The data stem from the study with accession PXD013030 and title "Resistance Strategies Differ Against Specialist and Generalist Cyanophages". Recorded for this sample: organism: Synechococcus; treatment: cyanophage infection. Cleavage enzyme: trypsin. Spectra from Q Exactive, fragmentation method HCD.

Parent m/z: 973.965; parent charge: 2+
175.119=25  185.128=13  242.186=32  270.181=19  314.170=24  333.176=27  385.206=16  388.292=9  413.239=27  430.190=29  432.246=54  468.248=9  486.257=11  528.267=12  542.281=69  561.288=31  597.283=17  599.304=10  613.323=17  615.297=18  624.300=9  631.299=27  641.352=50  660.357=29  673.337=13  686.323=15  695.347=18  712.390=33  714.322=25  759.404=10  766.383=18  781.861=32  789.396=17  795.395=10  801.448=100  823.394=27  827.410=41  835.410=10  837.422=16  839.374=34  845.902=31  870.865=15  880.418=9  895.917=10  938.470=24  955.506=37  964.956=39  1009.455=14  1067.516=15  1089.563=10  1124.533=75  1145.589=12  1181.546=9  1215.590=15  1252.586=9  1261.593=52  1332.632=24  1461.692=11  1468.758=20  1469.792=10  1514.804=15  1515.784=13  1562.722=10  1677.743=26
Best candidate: (+57.02)-VIDTEAHGETAAGSQTFR [0.70]
Measured neutral mass: 1945.915 Da
Peak identities: 175.119 y1, 695.347 y6, 766.383 y7, 837.422 y8, 938.470 y9, 1067.516 y10, 1124.533 y11, 1261.593 y12, 631.299 y12^2, 1332.632 y13, 1562.722 y15, 781.861 y15^2, 1677.743 y16, 839.374 y16^2, 895.917 y17^2, 270.181 b2, 385.206 b3, 486.257 b4, 615.297 b5, 823.394 b7, 880.418 b8, 1009.455 b9, 1181.546 b11, 1252.586 b12, 468.248 b4-H2O, 597.283 b5-H2O, 242.186 a2, 795.395 a7, 964.956 precursor-H2O^2